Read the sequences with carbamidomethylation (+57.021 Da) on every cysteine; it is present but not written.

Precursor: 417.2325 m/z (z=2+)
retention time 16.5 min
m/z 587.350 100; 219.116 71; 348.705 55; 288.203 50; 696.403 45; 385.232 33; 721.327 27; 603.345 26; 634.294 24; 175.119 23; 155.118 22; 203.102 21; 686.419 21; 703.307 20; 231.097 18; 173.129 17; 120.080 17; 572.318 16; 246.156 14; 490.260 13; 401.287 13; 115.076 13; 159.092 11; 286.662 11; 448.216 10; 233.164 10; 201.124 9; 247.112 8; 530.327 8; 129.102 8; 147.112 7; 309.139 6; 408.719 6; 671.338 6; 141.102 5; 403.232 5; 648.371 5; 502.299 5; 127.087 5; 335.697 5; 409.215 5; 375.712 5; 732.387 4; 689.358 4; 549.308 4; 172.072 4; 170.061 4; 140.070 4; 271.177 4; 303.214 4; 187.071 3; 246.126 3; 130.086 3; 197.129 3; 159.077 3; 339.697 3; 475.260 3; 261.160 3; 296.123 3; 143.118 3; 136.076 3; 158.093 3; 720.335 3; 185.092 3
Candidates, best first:
1. M(ox)VGEILR, probability 0.80
2. M(ox)VGEIIR, probability 0.15
The I/L forms fit the peaks equally well.
Neutral mass: 832.450 Da
Annotation (best match): 175.12 y1 | 288.20 y2 | 401.29 y3 | 530.33 y4 | 587.35 y5 | 686.42 y6 | 247.11 b2 | 158.09 y1-NH3 | 271.18 y2-NH3 | 219.12 a2 | 385.23 prec-CH4SO(2+) | 408.72 prec-NH3(2+)

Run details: The sample was sourced from Scophthalmus maximus. Turbot were injected intraperitoneally with PBS, live Edwardsiella piscicida EIB202, or inactivated EIB202 to test how immune stimulation changes the liver lipid droplet proteome. Liver lipid droplets were isolated 48 hours after injection and analysed by label-free quantitative proteomics. Conditions of this sample: material: liver lipid droplets; time: 48 hours post-injection; treatment: PBS injection (control). The enzyme used for digestion was trypsin. Mass spectrometer: Q Exactive HF. Fragmentation method: HCD.